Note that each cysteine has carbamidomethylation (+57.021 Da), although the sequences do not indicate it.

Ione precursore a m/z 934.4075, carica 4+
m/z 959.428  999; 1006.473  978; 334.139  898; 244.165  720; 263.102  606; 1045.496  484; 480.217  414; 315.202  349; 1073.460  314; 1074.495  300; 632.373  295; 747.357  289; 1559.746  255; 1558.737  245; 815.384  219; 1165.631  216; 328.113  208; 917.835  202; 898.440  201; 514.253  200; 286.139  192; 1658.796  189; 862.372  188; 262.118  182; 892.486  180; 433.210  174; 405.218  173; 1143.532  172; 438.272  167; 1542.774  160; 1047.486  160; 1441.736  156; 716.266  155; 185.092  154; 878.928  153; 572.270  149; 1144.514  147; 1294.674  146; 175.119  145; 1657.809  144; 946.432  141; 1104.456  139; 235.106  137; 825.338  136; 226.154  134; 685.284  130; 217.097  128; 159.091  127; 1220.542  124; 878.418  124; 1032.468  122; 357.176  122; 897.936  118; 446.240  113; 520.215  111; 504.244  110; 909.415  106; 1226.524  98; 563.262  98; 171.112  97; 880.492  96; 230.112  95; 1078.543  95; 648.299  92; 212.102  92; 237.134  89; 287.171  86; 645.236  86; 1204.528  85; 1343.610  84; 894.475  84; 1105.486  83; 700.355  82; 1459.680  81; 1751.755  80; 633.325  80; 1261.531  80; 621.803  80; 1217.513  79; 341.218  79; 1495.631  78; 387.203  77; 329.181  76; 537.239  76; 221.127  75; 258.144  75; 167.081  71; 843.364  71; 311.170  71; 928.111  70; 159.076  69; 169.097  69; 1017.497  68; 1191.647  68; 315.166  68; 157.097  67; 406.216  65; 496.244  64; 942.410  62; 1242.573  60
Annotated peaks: {"y2": 244.165, "y3": 315.202, "y4": 446.240, "y7": 862.372, "y8": 959.428, "y8++": 480.217, "y9": 1073.460, "y9++": 537.239, "y10": 1220.542, "y23++": 1261.531, "b2": 263.102, "b3": 334.139, "b4": 433.210, "b5": 504.244, "b7": 648.299, "b8": 747.357, "y2-H2O": 226.154, "y8-NH3": 942.410, "y22-NH3++": 1217.513, "a2": 235.106, "internal-VAS": 258.144, "internal-DAV": 286.139, "internal-VASG": 315.166, "internal-PDD": 328.113, "internal-AVAS": 329.181, "internal-DAVA": 357.176, "internal-PDDWM": 645.236, "internal-PDDWMA": 716.266, "imm. W": 159.091}
Potential peptides: {"FDAVASGVTTTYACEVPRGDGSDGTFNPDDWMAPK": "good"}
Molecular formula: C161H236N42O57S2
Precursor mass error: -7.8 ppm
Bond coverage: 14 of 34
Species: Ruegeria pomeroyi
Order taken from the database: F1-D2, S6-G7, T9-Y12, A13-T25, D29-W31, P34-K35

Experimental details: Species in the dataset: Alteromonas macleodii and Ruegeria pomeroyi DSS-3. Recorded for this sample: strain: DSS-3; material: cells; medium: acetate. For digestion, trypsin was used. Instrument: Orbitrap Fusion.